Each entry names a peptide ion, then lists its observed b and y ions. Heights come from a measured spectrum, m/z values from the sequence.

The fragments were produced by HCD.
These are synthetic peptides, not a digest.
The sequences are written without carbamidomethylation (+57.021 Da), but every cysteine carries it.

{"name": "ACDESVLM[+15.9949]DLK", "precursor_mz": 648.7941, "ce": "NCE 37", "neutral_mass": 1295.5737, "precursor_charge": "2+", "productMz": [147.113,232.075,260.197,318.175,347.102,375.224,411.225,476.145,522.259,635.343,734.412,821.444,950.486,1065.513], "relInt": [88,100,83,4,52,58,16,6,62,93,30,55,28,40], "ion": ["y1","b2","y2","y5++","b3","y3","y7++","b4","y4","y5","y6","y7","y8","y9"]}

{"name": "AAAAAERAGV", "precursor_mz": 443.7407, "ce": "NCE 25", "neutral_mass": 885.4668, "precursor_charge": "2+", "productMz": [118.086,143.081,175.108,214.119,246.145,285.156,301.666,337.185,356.193,356.690,372.704,385.201,402.246,408.222,485.235,531.289,602.326,641.337,673.363,712.374,744.400,769.395,815.437], "relInt": [3,70,4,52,2,23,5,9,6,1,31,2,8,6,2,35,100,3,76,5,84,4,6], "ion": ["y1","b2","y2","b3","y3","b4","y6++","y7++","b5","b8++","y8++","b9++","y4","y9++","b6","y5","y6","b7","y7","b8","y8","b9","y9"]}

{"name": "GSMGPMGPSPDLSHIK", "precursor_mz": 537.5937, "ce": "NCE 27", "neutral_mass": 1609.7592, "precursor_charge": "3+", "productMz": [145.061,147.113,260.197,276.101,299.190,333.123,397.256,405.229,430.175,448.745,484.288,497.272,525.783,561.216,591.303,597.372,618.237,639.829,668.340,712.399,733.860,802.322,809.452,896.484,993.536,1014.402,1050.558,1181.598], "relInt": [7,4,3,3,1,11,2,27,1,1,5,12,24,2,8,7,2,77,100,5,15,2,24,5,13,1,16,4], "ion": ["b2","y1","y2","b3","y5++","b4","y3","y7++","b5","y8++","y4","y9++","y10++","b6","y11++","y5","b7","y12++","y13++","y6","y14++","b9","y7","y8","y9","b11","y10","y11"]}

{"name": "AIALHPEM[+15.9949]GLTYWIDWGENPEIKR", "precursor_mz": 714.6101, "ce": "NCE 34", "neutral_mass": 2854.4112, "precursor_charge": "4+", "productMz": [175.119,185.128,256.166,303.214,321.700,369.250,378.722,416.298,440.223,443.243,468.734,471.754,506.309,525.276,545.341,564.793,575.800,622.307,642.393,657.332,678.849,732.404,750.371,756.436,771.889,829.730,853.420,879.439,885.479,891.104,894.440,903.944,936.461,942.500,1049.545,1107.520,1128.580,1150.593,1175.562,1243.607,1300.634,1313.656,1356.691,1542.770,1705.833,1806.881], "relInt": [44,59,19,25,19,3,9,22,2,4,5,21,31,1,7,51,9,41,90,1,32,5,2,47,21,2,7,7,26,4,1,5,31,100,10,2,49,7,7,72,1,7,25,7,2,2], "ion": ["y1","b2","b3","y2","y5++","b4","y6++","y3","b8++","y7++","b9++","y8++","b5","b10++","y4","y9++","b11++","y10++","y5","b12++","y11++","b7","b13++","y6","y12++","y20+++","y13++","b8","y7","y22+++","b23+++","y14++","b9","y8","b10","b19++","y9","b11","y19++","y10","y21++","b12","y11","y12","y13","y14"]}